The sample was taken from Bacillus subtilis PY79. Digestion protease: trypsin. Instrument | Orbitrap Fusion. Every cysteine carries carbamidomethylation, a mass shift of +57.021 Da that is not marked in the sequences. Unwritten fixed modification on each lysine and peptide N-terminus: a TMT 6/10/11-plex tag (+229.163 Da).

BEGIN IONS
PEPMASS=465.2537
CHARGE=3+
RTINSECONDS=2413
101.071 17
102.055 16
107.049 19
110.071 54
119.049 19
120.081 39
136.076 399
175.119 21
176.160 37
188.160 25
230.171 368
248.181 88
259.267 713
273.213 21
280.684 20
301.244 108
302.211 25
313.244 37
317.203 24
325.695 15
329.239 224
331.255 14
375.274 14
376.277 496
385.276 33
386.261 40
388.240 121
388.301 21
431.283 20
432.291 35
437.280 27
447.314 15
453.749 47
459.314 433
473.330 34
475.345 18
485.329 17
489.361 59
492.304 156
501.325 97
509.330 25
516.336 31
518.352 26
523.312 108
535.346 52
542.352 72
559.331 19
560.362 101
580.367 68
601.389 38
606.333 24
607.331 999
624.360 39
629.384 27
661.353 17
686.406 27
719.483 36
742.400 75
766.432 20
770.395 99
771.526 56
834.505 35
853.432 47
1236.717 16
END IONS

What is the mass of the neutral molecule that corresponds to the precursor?
The expression (m/z − 1.00728) × 3 evaluates to 1392.739 Da.

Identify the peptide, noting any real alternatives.
VYDYTM(ox)K
Confidence: 0.99
Other candidates: none

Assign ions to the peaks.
[(136.076, "imm(Y)"), (230.171, "intact tag"), (301.244, "a1"), (329.239, "b1"), (376.277, "y1"), (459.314, "y2-CH4SO"), (492.304, "b2"), (523.312, "y2"), (560.362, "y3-CH4SO"), (607.331, "b3"), (624.360, "y3"), (742.400, "a4"), (770.395, "b4"), (853.432, "b5-H2O")]

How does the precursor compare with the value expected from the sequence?
Theoretical m/z 465.2528; mass error +2.0 ppm.